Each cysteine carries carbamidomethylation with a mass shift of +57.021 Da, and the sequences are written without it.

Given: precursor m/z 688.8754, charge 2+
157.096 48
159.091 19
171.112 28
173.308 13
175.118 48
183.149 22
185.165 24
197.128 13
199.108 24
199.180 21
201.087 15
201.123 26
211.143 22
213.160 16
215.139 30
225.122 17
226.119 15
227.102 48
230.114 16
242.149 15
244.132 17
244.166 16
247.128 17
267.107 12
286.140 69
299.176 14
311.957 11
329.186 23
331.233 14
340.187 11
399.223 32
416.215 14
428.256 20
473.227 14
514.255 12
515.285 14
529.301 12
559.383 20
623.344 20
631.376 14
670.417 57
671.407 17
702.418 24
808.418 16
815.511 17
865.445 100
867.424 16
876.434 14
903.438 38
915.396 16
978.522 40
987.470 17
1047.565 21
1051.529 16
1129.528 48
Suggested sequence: GVELIGANYEAIK
Chance of being right: 99%
Competing matches: nothing close
PTMs: none
Error: +1.1 ppm
Matched intensity: 27%
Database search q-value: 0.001
Taxon: Aquifex aeolicus
Fragment assignments: b2 157.096; IGA internal 242.149; b3 286.140; y3 331.233; b4 399.223; y5 623.344; y7 808.418; y8 865.445; y9 978.522

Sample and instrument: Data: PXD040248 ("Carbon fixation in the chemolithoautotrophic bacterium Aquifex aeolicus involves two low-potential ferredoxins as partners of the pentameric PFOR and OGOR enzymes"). The sample comes from Aquifex aeolicus. The sample: strain: VF5; material: cells; medium: SME mineral medium with thiosulfate under H2/CO2; time: late exponential phase; extract: total protein extract (5% SDS), S-Trap digestion. Digestion of the proteins employed trypsin. The instrument was Q Exactive, and the fragmentation method was HCD.